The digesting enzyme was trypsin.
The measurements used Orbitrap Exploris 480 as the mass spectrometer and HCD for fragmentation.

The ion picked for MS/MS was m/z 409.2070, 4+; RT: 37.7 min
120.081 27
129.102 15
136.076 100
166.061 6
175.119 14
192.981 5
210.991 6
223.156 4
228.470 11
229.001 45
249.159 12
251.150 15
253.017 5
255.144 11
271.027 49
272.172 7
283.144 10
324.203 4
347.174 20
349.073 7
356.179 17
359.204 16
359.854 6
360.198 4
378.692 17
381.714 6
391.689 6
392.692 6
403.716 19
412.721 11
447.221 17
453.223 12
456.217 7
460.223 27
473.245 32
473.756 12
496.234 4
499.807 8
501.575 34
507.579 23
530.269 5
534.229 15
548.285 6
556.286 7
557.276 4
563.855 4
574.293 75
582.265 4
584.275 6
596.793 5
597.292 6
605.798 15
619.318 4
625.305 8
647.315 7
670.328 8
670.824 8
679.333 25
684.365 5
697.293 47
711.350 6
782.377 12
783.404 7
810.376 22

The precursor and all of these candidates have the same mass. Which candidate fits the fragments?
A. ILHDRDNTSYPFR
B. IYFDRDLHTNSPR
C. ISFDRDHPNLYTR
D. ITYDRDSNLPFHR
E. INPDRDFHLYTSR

Option: B; peptide: IYFDRDLHTNSPR. Matches among the b and y ions: 2 for A, 14 for B, 3 for C, 2 for D and 4 for E.

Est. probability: 99%
Peaks accounted for:
| m/z | ion |
|---|---|
| 175.119 | y1+ |
| 272.172 | y2+ |
| 359.204 | y3+ |
| 473.245 | y4+ |
| 574.293 | y5+ |
| 711.350 | y6+ |
| 356.179 | y6++ |
| 412.721 | y7++ |
| 548.285 | y9++ |
| 605.798 | y10++ |
| 679.333 | y11++ |
| 453.223 | y11+++ |
| 507.579 | y12+++ |
| 810.376 | b6+ |
| 255.144 | y2-NH3+ |
| 456.217 | y4-NH3+ |
| 556.286 | y5-H2O+ |
| 347.174 | y6-H2O++ |
| 403.716 | y7-H2O++ |
| 596.793 | y10-H2O++ |
| 670.328 | y11-H2O++ |
| 670.824 | y11-NH3++ |
| 249.159 | a2+ |
| 782.377 | a6+ |
| 223.156 | LH-CO internal |
| 251.150 | LH internal |
| 534.229 | FDRD internal |
| 582.265 | YFDR internal |
| 120.081 | imm. F |
| 136.076 | imm. Y |
| 597.292 | y10-H2O++ isotope |